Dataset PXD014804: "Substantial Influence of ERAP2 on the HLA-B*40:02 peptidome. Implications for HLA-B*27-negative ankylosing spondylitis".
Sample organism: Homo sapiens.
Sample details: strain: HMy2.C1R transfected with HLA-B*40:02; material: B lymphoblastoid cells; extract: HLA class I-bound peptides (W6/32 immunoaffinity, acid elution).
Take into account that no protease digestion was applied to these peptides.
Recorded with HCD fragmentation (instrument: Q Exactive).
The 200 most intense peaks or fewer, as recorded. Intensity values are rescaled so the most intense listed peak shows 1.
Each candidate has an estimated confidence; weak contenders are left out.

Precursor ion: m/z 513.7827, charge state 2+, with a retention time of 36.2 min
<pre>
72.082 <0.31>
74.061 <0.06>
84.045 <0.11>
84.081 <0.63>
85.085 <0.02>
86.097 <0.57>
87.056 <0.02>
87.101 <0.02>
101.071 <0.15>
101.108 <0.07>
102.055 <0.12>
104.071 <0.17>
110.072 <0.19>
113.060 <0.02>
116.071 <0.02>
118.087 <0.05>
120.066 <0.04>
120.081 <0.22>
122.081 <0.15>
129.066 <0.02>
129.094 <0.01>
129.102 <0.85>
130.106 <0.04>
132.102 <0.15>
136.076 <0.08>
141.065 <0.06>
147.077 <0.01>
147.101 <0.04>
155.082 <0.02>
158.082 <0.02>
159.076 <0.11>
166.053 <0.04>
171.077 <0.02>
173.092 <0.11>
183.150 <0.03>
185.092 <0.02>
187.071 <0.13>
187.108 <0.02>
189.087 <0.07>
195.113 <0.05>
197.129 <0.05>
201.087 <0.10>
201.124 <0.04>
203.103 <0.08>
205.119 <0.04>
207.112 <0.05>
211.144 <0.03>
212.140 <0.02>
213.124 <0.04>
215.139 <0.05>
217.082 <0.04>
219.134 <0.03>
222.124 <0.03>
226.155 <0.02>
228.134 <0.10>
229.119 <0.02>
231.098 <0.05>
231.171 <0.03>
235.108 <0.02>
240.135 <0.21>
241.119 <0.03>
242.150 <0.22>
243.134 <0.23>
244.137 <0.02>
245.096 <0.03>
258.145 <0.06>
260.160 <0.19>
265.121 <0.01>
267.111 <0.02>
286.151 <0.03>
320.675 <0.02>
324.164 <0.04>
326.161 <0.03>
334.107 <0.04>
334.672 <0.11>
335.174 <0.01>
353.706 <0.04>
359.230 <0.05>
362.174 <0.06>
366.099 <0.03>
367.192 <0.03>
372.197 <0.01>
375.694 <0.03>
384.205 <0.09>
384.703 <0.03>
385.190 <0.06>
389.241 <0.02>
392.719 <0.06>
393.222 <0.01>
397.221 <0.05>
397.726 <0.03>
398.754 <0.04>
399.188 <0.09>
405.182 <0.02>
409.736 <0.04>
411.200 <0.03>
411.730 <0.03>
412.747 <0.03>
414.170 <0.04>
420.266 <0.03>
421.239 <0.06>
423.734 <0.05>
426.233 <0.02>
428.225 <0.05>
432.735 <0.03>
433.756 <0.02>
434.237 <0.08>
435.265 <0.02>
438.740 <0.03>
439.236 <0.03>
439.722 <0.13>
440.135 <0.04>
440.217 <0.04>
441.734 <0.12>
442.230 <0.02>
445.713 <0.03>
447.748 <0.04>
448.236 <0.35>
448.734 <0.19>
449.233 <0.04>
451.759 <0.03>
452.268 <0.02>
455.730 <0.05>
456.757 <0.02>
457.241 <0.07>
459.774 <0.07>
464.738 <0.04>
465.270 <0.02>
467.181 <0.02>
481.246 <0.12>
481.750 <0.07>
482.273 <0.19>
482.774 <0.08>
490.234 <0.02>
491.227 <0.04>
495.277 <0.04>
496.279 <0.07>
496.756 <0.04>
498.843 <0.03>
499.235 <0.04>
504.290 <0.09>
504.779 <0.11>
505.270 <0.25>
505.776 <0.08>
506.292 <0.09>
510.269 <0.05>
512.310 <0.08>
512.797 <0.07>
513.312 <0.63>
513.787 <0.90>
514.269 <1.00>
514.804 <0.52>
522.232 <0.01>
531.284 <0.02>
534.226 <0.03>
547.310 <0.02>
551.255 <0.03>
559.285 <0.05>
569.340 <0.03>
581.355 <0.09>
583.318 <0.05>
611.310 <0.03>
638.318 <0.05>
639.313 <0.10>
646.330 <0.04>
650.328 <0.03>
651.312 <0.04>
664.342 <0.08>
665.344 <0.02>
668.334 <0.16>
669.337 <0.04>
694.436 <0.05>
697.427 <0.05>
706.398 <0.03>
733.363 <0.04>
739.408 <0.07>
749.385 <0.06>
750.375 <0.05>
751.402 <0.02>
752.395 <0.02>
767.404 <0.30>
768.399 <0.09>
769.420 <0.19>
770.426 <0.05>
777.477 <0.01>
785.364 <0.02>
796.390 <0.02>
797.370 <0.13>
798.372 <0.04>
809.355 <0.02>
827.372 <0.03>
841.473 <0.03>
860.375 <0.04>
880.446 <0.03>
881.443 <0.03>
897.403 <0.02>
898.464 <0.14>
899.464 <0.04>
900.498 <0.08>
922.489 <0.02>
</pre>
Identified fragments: 132.10 -> y(1) +L | 260.16 -> y(2) +Q | 359.23 -> y(3) +V | 583.32 -> y(5) +SH | 769.42 -> y(7) +SV | 898.46 -> y(8) +E | 258.15 -> b(2) +KE | 668.33 -> b(6) | 334.67 -> b(6)^2 | 767.40 -> b(7) +V | 384.21 -> b(7)^2 | 448.24 -> b(8)^2 +Q | 242.15 -> y(2)-18 | 243.13 -> y(2)-17 | 751.40 -> y(7)-18 | 752.40 -> y(7)-17 | 880.45 -> y(8)-18 | 240.14 -> b(2)-18 | 241.12 -> b(2)-17 | 426.23 -> b(4)-18 | 650.33 -> b(6)-18 | 651.31 -> b(6)-17 | 326.16 -> b(6)-17^2 | 749.39 -> b(7)-18 | 750.38 -> b(7)-17 | 375.69 -> b(7)-17^2 | 439.72 -> b(8)-17^2 | 101.11 -> a(1) | 739.41 -> a(7) | 504.78 -> precursor-18^2 | 505.27 -> precursor-17^2 | 324.16 -> internal VSH | 411.20 -> internal SVSH | 72.08 -> imm V | 84.05 -> imm E-18 | 84.08 -> imm K-17 | 86.10 -> imm L/I | 101.07 -> imm Q | 102.06 -> imm E | 110.07 -> imm H | 85.09 -> imm K-17 iso1 | 87.10 -> imm L/I iso1 | 244.14 -> y(2)-17 iso1 | 335.17 -> b(6)^2 iso1 | 384.70 -> b(7)^2 iso1 | 448.73 -> b(8)^2 iso1 | 449.23 -> b(8)^2 iso2 | 505.78 -> precursor-17^2 iso1 | 669.34 -> b(6) iso1 | 770.43 -> y(7) iso1 | 881.44 -> y(8)-18 iso1 | 899.46 -> y(8) iso1
Leading candidate: KESVSHVQL - near certain, 99%
Modified residues: none; Molecular formula: C44H75N13O15; Protein match: WD repeat-containing protein 27 (WDR27, A2RRH5); Organism: Homo sapiens; Measured neutral mass: 1025.551 Da; Order taken from the database: S3-V4, S5-H6